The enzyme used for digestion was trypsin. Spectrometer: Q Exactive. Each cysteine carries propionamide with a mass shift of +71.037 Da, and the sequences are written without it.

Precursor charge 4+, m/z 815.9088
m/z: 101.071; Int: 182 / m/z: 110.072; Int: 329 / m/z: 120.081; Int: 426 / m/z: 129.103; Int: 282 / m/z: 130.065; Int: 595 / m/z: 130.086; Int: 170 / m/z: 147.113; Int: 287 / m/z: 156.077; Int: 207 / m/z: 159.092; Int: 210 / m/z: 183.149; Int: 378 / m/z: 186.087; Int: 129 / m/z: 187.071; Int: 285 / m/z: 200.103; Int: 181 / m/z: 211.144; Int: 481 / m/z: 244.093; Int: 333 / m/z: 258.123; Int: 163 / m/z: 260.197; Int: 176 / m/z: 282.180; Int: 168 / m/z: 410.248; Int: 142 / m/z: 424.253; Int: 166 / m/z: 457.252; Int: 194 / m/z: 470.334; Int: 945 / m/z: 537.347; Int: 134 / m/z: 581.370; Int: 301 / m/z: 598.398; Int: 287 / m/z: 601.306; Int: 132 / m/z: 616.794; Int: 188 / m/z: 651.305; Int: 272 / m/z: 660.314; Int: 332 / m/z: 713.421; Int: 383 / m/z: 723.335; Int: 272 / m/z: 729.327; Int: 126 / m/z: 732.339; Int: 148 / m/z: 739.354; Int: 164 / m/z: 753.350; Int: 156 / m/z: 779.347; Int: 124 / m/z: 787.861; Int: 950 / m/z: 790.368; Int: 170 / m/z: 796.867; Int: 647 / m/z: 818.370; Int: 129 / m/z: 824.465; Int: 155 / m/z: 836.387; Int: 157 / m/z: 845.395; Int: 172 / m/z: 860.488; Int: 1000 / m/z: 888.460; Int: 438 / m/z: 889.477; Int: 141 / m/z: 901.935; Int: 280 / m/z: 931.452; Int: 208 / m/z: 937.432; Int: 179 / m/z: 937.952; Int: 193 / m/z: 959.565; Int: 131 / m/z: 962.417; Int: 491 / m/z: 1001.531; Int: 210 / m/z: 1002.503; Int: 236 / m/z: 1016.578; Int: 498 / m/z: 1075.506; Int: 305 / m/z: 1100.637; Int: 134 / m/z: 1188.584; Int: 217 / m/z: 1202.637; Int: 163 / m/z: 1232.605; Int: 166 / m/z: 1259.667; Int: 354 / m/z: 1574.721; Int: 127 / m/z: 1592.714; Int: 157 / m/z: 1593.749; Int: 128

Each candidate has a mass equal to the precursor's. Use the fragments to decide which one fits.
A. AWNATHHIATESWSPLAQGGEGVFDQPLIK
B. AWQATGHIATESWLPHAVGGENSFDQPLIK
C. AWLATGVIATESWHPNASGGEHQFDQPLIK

Option A, AWNATHHIATESWSPLAQGGEGVFDQPLIK.

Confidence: 0.99
Labelled peaks: 147.113: y1; 260.197: y2; 470.334: y4; 598.398: y5; 713.421: y6; 860.488: y7; 959.565: y8; 1016.578: y9; 1202.637: y11; 1259.667: y12; 258.123: b2; 818.370: b7; 931.452: b8; 1002.503: b9; 616.794: b11++; 660.314: b12++; 753.350: b13++; 1592.714: b14; 796.867: b14++; 845.395: b15++; 901.935: b16++; 129.103: y1-H2O; 130.086: y1-NH3; 581.370: y5-NH3; 651.305: b12-H2O++; 1574.721: b14-H2O; 787.861: b14-H2O++; 836.387: b15-H2O++; 183.149: int PL-CO; 186.087: int NA; 187.071: int GE; 200.103: int AQ; 211.144: int PL; 244.093: int DQ; 282.180: int PLA; 101.071: imm. Q; 110.072: imm. H; 120.081: imm. F; 159.092: imm. W